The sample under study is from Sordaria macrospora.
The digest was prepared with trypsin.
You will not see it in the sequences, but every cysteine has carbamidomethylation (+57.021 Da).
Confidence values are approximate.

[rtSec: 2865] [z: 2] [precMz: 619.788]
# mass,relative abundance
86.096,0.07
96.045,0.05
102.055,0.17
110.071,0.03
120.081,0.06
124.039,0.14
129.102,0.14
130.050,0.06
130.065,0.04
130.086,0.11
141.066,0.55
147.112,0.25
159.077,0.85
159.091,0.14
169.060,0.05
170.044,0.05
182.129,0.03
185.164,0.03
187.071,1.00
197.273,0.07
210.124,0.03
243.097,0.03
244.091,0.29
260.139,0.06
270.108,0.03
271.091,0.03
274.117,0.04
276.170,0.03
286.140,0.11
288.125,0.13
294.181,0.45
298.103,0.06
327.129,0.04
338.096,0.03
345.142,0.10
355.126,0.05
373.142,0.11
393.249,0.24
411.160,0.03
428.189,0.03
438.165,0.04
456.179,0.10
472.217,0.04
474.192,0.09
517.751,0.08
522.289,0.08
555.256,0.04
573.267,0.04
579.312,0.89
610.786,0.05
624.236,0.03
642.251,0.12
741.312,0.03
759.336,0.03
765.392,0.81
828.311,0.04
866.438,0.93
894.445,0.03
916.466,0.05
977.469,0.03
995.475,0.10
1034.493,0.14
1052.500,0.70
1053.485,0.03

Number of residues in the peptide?
Residue count: 11.

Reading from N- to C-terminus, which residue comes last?
Lysine (K)

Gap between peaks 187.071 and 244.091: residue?
Gap: 57.020 | Match: glycine (G) | Residue mass: 57.021

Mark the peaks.
147.112	y1
294.181	y2
393.249	y3
522.289	y4
579.312	y5
765.392	y6
866.438	y7
995.475	y8
1052.500	y9
187.071	b2
244.091	b3
129.102	y1-H2O
130.086	y1-NH3
276.170	y2-H2O
977.469	y8-H2O
1034.493	y9-H2O
517.751	y9-H2O 2+
169.060	b2-H2O
355.126	b4-H2O
642.251	b6-H2O
828.311	b8-H2O
159.077	a2
610.786	p-H2O 2+
286.140	int(GEV)
472.217	int(WGEV)
102.055	imm. E
120.081	imm. F
159.091	imm. W

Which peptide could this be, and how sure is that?
GEGETWGEVFK
Reliability: firm

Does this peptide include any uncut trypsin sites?
None present.

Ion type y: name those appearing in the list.
y1, y2, y3, y4, y5, y6, y7, y8 and y9.

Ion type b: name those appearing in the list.
b2 and b3.

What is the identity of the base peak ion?
The peak at m/z 187.071 belongs to b2, i.e. the first 2 residues (GE), charge 1+.